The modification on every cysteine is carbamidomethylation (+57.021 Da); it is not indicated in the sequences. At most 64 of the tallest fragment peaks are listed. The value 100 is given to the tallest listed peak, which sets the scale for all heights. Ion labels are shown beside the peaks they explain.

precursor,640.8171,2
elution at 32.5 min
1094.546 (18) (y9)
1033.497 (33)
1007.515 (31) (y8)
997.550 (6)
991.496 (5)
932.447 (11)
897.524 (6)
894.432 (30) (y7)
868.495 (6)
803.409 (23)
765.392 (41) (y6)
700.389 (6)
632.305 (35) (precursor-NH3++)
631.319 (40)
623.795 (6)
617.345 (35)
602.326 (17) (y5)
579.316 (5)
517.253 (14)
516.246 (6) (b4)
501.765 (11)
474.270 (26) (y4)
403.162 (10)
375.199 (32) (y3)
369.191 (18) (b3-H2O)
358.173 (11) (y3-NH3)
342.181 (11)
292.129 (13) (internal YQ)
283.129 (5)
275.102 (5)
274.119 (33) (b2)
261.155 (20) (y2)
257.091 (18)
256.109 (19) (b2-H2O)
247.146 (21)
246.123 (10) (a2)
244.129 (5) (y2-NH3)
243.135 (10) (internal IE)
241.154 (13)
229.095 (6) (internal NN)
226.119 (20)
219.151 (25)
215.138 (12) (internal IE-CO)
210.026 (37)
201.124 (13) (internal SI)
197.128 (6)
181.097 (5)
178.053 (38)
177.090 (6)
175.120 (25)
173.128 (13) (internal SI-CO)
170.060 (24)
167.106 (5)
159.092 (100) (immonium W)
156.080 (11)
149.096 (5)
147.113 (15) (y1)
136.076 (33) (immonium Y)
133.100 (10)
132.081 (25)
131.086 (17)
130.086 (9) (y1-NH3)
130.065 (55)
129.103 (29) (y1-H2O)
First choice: WSIEYQVNNK
Confidence: 99%
Could also be: -
Mods: none
Calculated monoisotopic mass: 1279.6197 Da
Precursor mass error: -0.0 ppm
Share of listed intensity explained: 50%
Bond coverage: 9 of 9
From protein: Adenylyl cyclase-associated protein (cap, P54654)
Residues: 317-326
Protein's organism: Dictyostelium discoideum

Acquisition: The sample is from Dictyostelium discoideum. Experimental condition: strain: AX3; genotype: wild type; treatment: immunoprecipitation with anti-O-Ser-fucose antibody; extract: anti-FOS immunoprecipitate. Digestion protease: trypsin. Instrument: Q Exactive Plus (fragmentation by HCD).